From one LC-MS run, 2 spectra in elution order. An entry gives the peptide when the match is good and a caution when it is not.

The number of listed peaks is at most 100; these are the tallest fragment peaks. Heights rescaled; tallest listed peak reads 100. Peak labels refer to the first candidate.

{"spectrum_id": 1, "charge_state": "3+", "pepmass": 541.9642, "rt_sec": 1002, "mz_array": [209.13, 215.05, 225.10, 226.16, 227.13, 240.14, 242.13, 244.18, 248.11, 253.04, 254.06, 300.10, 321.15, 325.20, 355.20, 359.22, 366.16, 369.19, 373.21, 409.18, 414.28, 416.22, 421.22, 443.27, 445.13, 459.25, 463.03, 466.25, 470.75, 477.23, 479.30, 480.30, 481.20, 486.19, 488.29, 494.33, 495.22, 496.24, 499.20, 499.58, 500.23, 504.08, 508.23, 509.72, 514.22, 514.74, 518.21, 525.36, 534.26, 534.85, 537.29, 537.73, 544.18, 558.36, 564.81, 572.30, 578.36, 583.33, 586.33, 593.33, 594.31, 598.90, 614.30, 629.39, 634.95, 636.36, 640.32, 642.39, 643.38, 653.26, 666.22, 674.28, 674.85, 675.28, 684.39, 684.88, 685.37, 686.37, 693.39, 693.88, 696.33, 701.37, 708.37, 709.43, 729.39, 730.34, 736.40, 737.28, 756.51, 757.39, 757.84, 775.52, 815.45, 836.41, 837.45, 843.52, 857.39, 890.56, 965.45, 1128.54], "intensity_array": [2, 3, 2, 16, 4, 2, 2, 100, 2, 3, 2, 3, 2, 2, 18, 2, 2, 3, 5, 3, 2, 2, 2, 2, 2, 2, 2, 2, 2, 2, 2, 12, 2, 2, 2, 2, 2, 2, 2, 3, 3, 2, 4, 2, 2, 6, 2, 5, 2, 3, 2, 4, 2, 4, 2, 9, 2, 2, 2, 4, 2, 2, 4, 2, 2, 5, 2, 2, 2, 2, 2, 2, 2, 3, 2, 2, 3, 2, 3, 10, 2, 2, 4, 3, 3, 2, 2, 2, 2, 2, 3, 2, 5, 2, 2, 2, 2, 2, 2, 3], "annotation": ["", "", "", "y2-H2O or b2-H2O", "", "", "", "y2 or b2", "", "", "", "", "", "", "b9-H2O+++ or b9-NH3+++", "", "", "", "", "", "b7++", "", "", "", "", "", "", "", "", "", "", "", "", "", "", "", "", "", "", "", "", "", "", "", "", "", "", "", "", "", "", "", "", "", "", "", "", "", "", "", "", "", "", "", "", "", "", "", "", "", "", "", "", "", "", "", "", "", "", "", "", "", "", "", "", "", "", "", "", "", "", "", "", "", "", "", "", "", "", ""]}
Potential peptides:
1. ENRSPSRRPGRSPK | 0.30
Precursor neutral mass: 1622.871 Da

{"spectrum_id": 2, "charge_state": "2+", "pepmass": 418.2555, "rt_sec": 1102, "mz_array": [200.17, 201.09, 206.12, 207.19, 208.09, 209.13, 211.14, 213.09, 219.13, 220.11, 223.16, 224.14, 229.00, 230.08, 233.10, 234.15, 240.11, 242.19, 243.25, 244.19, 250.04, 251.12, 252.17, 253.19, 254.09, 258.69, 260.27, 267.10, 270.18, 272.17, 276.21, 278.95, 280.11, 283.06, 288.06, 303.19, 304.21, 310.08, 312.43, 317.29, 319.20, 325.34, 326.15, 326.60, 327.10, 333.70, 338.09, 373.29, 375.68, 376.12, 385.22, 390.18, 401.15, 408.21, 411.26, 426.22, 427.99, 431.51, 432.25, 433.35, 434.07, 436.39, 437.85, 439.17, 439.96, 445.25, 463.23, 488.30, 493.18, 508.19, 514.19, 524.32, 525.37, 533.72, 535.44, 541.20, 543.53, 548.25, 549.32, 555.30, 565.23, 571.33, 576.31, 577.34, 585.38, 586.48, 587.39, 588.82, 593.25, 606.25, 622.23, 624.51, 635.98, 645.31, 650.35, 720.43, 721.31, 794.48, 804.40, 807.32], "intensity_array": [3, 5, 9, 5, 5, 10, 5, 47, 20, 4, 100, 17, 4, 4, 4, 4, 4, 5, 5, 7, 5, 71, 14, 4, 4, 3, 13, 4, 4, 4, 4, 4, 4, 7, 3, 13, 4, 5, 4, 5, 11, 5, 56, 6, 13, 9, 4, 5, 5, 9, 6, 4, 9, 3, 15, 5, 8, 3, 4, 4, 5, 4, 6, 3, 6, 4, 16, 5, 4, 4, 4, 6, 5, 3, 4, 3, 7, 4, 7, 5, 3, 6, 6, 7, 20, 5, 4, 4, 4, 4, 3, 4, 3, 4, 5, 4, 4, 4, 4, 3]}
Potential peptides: unidentified
Precursor neutral mass: 834.496 Da

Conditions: The sample was prepared from Homo sapiens. Conditions of this sample: strain: HEK293A; material: cells; genotype: co-transfected NTD-RRP1B and CTD-PP1g split TurboID; treatment: biotin labeling; time: 4 h biotin labeling; extract: streptavidin affinity purification, on-bead digestion. Enzymatic digestion was performed using trypsin. Data were collected with HCD fragmentation on LTQ Orbitrap. MS2 resolution: low (0.5 m/z tolerance).